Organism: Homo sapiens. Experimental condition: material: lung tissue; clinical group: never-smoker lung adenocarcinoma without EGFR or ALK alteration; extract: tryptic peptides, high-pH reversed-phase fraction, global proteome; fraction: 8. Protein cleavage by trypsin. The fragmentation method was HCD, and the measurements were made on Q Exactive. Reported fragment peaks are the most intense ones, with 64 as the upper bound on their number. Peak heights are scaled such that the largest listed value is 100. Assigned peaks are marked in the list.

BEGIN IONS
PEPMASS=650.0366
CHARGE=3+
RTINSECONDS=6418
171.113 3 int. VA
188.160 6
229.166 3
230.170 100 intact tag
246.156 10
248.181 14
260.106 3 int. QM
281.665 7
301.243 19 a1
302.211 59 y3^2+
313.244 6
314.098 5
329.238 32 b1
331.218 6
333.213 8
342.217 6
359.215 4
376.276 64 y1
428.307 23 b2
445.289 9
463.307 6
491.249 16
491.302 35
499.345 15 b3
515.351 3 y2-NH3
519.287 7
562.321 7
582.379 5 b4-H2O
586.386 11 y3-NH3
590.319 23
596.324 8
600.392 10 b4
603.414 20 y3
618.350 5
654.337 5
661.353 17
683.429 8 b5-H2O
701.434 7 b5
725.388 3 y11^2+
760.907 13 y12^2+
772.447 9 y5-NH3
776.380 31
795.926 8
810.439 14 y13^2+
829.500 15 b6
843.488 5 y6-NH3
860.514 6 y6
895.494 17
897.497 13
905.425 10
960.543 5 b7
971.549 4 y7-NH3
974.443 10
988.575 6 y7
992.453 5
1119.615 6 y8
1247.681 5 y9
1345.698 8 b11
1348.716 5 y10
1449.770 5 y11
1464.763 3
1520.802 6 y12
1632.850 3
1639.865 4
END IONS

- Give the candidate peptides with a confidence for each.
  [+229.1629]-VVATTQMQAADARK[+229.1629] 99%

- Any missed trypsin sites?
  The missed-cleavage count is 1, with no cut after R13.